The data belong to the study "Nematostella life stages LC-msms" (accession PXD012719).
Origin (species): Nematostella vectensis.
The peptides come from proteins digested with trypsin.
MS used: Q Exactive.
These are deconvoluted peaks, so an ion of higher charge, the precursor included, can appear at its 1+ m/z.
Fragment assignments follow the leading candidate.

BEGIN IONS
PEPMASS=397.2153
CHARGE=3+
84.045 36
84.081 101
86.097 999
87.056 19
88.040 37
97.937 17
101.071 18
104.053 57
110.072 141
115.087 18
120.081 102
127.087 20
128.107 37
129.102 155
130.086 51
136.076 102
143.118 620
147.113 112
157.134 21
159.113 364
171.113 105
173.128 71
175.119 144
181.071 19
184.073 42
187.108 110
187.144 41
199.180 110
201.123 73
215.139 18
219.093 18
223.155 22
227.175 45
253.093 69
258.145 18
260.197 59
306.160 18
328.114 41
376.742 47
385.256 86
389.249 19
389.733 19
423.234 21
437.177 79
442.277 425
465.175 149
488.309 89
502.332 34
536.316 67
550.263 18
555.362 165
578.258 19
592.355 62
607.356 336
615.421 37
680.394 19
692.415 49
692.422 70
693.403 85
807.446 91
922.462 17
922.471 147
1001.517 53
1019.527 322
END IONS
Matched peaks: {"175.119": "y1+", "385.256": "y3+", "442.277": "y4+", "555.362": "y5+", "692.422": "y6+", "807.446": "y7+", "922.471": "y8+", "1019.527": "y9+", "171.113": "b2+", "1001.517": "y9-H2O+", "143.118": "a2+", "253.093": "int(DH)", "328.114": "int(PDD)", "465.175": "int(PDDH)", "578.258": "int(PDDHI)", "86.097": "imm. L/I", "88.040": "imm. D", "110.072": "imm. H"}
Sequence: GLPDDHIGPIR - secure
PTMs: none; Monoisotopic mass: 1188.6251 Da; Mass error: -0.9 ppm; Matched intensity: 56%; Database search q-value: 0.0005; Protein's organism: Nematostella vectensis; Measured neutral mass: 1188.624 Da